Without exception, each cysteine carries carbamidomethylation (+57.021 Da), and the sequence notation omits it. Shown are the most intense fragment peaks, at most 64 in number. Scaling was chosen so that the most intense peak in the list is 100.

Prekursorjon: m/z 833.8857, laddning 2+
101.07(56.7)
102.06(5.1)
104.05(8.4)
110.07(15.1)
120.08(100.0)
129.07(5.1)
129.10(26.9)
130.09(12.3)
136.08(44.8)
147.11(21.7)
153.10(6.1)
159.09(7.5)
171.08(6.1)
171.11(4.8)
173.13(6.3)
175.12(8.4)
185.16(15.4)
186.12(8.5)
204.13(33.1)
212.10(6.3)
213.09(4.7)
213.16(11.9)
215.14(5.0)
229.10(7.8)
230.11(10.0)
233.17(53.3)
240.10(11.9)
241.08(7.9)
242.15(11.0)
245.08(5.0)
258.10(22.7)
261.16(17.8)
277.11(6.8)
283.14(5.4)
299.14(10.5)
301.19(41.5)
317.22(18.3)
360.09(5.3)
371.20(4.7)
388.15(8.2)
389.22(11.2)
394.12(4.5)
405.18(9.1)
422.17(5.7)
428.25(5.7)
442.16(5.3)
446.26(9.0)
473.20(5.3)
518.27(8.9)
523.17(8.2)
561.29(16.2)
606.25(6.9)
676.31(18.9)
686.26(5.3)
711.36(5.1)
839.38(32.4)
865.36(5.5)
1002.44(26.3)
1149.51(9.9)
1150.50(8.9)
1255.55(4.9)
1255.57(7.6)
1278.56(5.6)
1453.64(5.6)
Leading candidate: FLQEFYYDDELGK - 99%
Calculated monoisotopic mass: 1665.7563 Da | Bond coverage: 11 of 12 | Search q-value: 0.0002 | From protein: DNA replication licensing factor MCM7 (Mcm7, A6KSS8) | Position in protein: 16-28 | Observed mass: 1665.757 Da | Order not fixed by the main ion series: F1-L2
Peak identities: 101.07 is Imm-Q, 102.06 is Imm-E, 120.08 is Imm-F, 129.10 is y1-18, 130.09 is y1-17, 136.08 is Imm-Y, 147.11 is y1, 171.11 is internal LG, 186.12 is y2-18, 204.13 is y2, 233.17 is a2, 242.15 is internal LQ, 245.08 is internal DE, 261.16 is b2, 317.22 is y3, 389.22 is b3, 405.18 is internal QEF, 428.25 is y4-18, 442.16 is internal YYD, 446.26 is y4, 523.17 is internal YDDE, 561.29 is y5, 676.31 is y6, 839.38 is y7, 1002.44 is y8, 1149.51 is y9, 1278.56 is y10

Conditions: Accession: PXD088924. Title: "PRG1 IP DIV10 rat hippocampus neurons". Sample organism: Rattus norvegicus. Recorded for this sample: material: primary hippocampal neurons, immunoprecipitate; time: 10 days in vitro. Digested with trypsin. Acquisition was done on Q Exactive HF-X. Multiply charged fragments may be listed at their singly charged m/z, since the data were charge-deconvoluted.